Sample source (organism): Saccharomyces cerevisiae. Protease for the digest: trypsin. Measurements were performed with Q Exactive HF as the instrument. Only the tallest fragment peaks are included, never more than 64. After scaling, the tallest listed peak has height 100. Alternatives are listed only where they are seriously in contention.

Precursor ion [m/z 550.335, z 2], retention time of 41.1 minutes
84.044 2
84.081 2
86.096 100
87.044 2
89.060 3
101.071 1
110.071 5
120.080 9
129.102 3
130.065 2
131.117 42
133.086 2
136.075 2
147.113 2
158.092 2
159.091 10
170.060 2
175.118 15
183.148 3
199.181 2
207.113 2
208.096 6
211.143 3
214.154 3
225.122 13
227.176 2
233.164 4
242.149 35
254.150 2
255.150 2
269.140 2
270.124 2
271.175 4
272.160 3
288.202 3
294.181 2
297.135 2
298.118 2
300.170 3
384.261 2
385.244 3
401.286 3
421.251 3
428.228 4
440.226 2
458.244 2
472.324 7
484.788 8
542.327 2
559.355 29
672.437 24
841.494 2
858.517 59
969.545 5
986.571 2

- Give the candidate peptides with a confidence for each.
  LQWLSALIR, probability 0.99

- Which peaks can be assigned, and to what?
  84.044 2 Imm-Q-NH3
84.081 2 ?
86.096 100 Imm-L/I
87.044 2 ?
89.060 3 ?
101.071 1 Imm-Q
110.071 5 ?
120.080 9 ?
129.102 3 ?
130.065 2 ?
131.117 42 ?
133.086 2 ?
136.075 2 ?
147.113 2 ?
158.092 2 y1-NH3
159.091 10 Imm-W
170.060 2 ?
175.118 15 y1
183.148 3 ?
199.181 2 internal LI-CO
207.113 2 ?
208.096 6 ?
211.143 3 ?
214.154 3 a2
225.122 13 b2-NH3
227.176 2 internal LI
233.164 4 ?
242.149 35 b2
254.150 2 internal LSA-H2O
255.150 2 ?
269.140 2 ?
270.124 2 ?
271.175 4 y2-NH3
272.160 3 internal LSA
288.202 3 y2
294.181 2 ?
297.135 2 ?
298.118 2 ?
300.170 3 internal WL
384.261 2 y3-NH3
385.244 3 internal LSAL
401.286 3 y3
421.251 3 y7-NH3^2+
428.228 4 b3
440.226 2 ?
458.244 2 ?
472.324 7 y4
484.788 8 y8-H2O^2+
542.327 2 y5-NH3
559.355 29 y5
672.437 24 y6
841.494 2 y7-NH3
858.517 59 y7
969.545 5 y8-NH3
986.571 2 y8